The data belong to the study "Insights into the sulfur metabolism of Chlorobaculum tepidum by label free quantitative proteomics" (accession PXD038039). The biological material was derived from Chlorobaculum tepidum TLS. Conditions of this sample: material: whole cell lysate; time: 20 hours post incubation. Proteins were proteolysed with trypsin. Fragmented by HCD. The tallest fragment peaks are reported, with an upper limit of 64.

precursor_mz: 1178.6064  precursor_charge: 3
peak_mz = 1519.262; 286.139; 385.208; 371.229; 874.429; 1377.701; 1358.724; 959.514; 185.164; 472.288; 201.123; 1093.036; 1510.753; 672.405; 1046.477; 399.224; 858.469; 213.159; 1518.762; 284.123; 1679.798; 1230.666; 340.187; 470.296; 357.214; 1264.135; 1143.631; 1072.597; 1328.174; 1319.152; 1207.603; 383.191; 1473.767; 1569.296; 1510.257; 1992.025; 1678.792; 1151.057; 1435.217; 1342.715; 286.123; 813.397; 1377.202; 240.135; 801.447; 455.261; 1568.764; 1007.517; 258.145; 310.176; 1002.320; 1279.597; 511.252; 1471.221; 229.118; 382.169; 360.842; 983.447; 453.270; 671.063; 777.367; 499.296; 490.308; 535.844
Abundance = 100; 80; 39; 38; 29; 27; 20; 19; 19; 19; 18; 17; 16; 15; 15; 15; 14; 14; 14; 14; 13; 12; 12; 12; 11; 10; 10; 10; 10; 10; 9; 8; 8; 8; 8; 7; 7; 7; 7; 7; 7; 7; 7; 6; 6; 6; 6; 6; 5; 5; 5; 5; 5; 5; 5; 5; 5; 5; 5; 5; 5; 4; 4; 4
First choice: IGDIVPADVQLLDGDYLQIDQSALTGESLPVTR plus a sodium ion in place of a proton (+21.982 Da), site not determined, 40%
Fragment matches:
a3 258.145
internal PAD 284.123
b3 286.139
a4 371.229
internal VPAD 383.191
internal GDIV 385.208
b4 399.224
y4-NH3 455.261
y4 472.288
internal PADVQ 511.252
y6 672.405
y7 801.447
y8 858.469
y9 959.514
y10 1072.597
y20^2 1093.036
y11 1143.631
y12 1230.666
y24-NH3^2 1319.152
y13 1358.724
y25^2 1377.202
y14 1473.767
y28-NH3^2 1510.257
y28-NH3^2 iso1 1510.753
y28^2 1518.762